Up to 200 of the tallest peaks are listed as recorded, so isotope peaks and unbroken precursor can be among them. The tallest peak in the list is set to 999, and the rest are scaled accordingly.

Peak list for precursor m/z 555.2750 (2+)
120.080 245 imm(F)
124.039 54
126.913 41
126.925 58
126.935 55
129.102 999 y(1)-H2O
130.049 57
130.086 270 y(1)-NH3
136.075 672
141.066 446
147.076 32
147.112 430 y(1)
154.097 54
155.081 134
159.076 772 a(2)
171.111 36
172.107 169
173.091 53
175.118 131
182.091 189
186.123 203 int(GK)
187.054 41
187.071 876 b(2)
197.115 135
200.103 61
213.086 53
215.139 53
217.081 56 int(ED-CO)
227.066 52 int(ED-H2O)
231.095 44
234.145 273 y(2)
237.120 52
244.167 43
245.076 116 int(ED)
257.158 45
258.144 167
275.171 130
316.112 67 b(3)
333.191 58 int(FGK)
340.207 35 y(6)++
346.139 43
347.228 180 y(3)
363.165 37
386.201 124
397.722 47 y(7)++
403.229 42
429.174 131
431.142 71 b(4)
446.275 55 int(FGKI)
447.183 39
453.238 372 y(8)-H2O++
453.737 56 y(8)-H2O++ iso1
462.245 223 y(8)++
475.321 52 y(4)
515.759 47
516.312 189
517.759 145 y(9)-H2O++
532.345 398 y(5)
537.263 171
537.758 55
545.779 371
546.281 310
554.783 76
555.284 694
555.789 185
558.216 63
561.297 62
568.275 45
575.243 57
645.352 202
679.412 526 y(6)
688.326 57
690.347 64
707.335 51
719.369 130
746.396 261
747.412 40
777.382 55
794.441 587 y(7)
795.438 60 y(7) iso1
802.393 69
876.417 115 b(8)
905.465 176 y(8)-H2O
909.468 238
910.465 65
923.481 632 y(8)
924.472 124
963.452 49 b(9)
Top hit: GEEDFGKISK
How sure: secure, 99%
Lower-ranked matches: -
Modified residues: none; Formula: C48H76N12O18; Explained intensity: 54%; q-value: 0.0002; Neutral mass: 1108.535 Da; Order not shown by the fragments: G1-E2

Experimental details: organism=Stylophora pistillata. The sample: material: whole body tissue; treatment: seawater pCO2 ~940 ppm; time: 62 days; medium: seawater at 28 C; method: Q Exactive HF, label-free. Digestion protease: trypsin. Note that fragmentation was by HCD.